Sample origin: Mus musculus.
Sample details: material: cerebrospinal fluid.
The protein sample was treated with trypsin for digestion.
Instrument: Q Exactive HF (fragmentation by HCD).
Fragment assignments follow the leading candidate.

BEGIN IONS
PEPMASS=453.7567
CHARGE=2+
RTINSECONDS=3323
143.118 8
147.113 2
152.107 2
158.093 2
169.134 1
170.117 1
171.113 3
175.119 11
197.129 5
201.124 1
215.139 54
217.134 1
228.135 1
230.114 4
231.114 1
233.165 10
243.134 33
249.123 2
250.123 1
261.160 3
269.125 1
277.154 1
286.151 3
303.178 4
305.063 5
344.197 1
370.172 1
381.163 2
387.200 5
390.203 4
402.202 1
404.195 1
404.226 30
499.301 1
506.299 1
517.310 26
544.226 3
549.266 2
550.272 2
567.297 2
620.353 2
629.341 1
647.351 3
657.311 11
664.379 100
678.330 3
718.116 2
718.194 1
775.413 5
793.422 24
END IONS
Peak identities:
y1 +R 175.119
y2 +Q 303.178
y3 +T 404.226
y4 +I 517.310
y5 +F 664.379
y6 +E 793.422
b2 +LE 243.134
b3 +F 390.203
y1-NH3 158.093
y2-NH3 286.151
y3-NH3 387.200
y4-H2O 499.301
y5-NH3 647.351
y6-H2O 775.413
a2 215.139
internal TQ 230.114
internal FI-CO 233.165
internal FI 261.160
Best match: LEFITQR
Probability correct: 99%
Molecular formula: C41H67N11O12; Mass error: +2.0 ppm; Bonds covered: 6 of 6; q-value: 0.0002; Protein: Macrophage colony-stimulating factor 1 receptor (Csf1r, P09581); Residues: 349-355; Taxon: Mus musculus; Precursor neutral mass: 905.499 Da; Order taken from the database: none